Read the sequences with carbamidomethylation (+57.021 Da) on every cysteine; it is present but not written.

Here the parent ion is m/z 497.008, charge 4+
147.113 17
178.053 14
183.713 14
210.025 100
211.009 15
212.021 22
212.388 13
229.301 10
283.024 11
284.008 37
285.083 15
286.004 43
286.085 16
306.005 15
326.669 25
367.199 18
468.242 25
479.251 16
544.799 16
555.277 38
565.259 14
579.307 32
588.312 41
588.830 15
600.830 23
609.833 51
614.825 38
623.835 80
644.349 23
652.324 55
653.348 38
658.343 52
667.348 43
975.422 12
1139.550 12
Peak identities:
- y1, 147.11
- y3, 367.20
- y4, 468.24
- y5, 555.28
- y6, 652.32
- y6^2, 326.67
- y11, 1139.55
- b9^2, 544.80
- b10^2, 588.31
- b11^2, 623.84
- b12^2, 667.35
- b8-H2O^2, 479.25
- b10-H2O^2, 579.31
- b11-H2O^2, 614.83
- b12-H2O^2, 658.34
Ranked matches:
* ELRYAGREISASPSTGYK | firm, 99%
Calculated mass: 1984.0014 Da
Explained intensity: 50%

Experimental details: Species in the dataset: Leishmania tarentolae and Trypanosoma cruzi cruzi. Proteolysis: trypsin. The mass spectrometer was Q Exactive.